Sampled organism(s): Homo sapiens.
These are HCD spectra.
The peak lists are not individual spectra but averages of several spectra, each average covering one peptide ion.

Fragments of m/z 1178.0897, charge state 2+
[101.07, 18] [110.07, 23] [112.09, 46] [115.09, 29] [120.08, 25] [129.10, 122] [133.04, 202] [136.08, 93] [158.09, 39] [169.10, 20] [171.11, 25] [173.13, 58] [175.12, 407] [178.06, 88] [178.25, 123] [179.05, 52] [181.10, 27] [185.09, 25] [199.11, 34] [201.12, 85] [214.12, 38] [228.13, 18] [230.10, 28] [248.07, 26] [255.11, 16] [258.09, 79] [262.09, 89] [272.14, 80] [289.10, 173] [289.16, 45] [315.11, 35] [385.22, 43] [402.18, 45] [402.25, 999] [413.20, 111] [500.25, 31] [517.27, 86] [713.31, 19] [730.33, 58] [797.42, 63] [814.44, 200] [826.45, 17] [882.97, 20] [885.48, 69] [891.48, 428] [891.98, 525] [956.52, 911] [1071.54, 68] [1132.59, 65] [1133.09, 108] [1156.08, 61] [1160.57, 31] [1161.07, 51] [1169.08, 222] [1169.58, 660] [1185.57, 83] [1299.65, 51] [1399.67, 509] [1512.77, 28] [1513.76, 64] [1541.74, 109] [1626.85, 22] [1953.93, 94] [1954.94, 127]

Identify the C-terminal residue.
Residue: arginine (R).

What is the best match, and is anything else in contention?
C(+57.02)QLGDRLNVEVDAAPTVDLNR (confident)

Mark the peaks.
101.07 (Q immonium), 112.09 (R-NH3 immonium), 133.04 (a1), 158.09 (y1-NH3), 169.10 (internal-AP), 171.11 (internal-LG), 173.13 (internal-TV-CO), 175.12 (y1), 181.10 (internal-PT-H2O), 199.11 (internal-PT), 201.12 (internal-TV), 214.12 (internal-NV), 228.13 (internal-LN), 272.14 (y2-NH3), 289.10 (b2), 289.16 (y2), 385.22 (y3-NH3), 402.18 (b3), 402.25 (y3), 413.20 (internal-PTVD), 500.25 (y4-NH3), 517.27 (y4), 713.31 (b6-NH3), 730.33 (b6), 797.42 (y7-NH3), 814.44 (y7), 882.97 (y16-NH3^2), 885.48 (y8), 891.48 (y16^2), 891.98 (y16^2 isotope), 956.52 (y9), 1071.54 (y10), 1169.08 (parent-H2O^2), 1169.58 (parent-NH3^2), 1185.57 (b10), 1299.65 (y12), 1399.67 (b12), 1512.77 (y14), 1513.76 (a14), 1541.74 (b14), 1953.93 (b18), 1954.94 (b18 isotope)

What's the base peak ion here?
At m/z 402.25: y3, corresponding to the last 3 residues (LNR), charge 1+.

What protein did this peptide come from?
Keratin, type I cuticular Ha1 (KRT31, Q15323), residues 203 to 223.

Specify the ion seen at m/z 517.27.
The peak at m/z 517.27 belongs to y4, i.e. the last 4 residues (DLNR), charge 1+.